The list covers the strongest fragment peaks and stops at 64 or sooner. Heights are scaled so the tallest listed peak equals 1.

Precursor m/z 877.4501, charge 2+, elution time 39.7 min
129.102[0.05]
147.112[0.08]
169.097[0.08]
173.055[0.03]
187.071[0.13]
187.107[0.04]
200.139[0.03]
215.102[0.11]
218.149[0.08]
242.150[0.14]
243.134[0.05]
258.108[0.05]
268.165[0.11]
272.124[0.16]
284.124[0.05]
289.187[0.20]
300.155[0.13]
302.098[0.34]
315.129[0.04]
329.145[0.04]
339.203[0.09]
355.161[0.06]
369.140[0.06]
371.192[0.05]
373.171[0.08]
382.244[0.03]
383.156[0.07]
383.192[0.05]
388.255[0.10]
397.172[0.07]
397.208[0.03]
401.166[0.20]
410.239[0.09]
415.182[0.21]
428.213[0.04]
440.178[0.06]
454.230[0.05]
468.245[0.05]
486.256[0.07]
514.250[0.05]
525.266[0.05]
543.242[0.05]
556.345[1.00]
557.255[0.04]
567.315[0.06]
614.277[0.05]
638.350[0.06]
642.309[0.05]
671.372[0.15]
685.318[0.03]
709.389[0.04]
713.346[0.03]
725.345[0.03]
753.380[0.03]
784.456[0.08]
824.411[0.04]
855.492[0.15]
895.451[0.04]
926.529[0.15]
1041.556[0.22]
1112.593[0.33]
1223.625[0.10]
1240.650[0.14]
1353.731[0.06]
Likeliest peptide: VDGELQADAALDPAVAAK
Certainty: 0.99
Modified residues: none | Formula: C75H124N20O28 | Intensity explained: 86% | Cleavages seen: 15 of 17 | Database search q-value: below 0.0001 | Observed mass: 1752.886 Da
Ion assignments: y1+ 147.11; y2+ 218.15; y3+ 289.19; y4+ 388.26; y6+ 556.35; y7+ 671.37; y8+ 784.46; y9+ 855.49; y10+ 926.53; y11+ 1041.56; y12+ 1112.59; y13+ 1240.65; y14+ 1353.73; b2+ 215.10; b3+ 272.12; b4+ 401.17; b5+ 514.25; b6+ 642.31; b7+ 713.35; y1-H2O+ 129.10; y2-H2O+ 200.14; y13-NH3+ 1223.63; b4-H2O+ 383.16; a2+ 187.11; a4+ 373.17; a5+ 486.26; int(PA) 169.10; int(DG) 173.06; int(GE) 187.07; int(LQ) 242.15; int(EL) 243.13; int(ADA) 258.11; int(PAV) 268.17; int(DPA) 284.12; int(GEL) 300.16; int(DGE) 302.10; int(QAD) 315.13; int(ADAA) 329.15; int(PAVA) 339.20; int(ELQ) 371.19; int(DPAV) 383.19; int(ALDP) 397.21; int(PAVAA) 410.24; int(DGEL) 415.18; int(GELQ) 428.21

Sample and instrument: Species of origin: Prevotella intermedia ATCC 25611 = DSM 20706. Recorded for this sample: strain: ATCC 25611; medium: brain-heart infusion and tryptic soy broth with hemin, vitamin K and cysteine; time: 24 h growth. Protein digestion was performed with trypsin. The instrument was Orbitrap Fusion Lumos.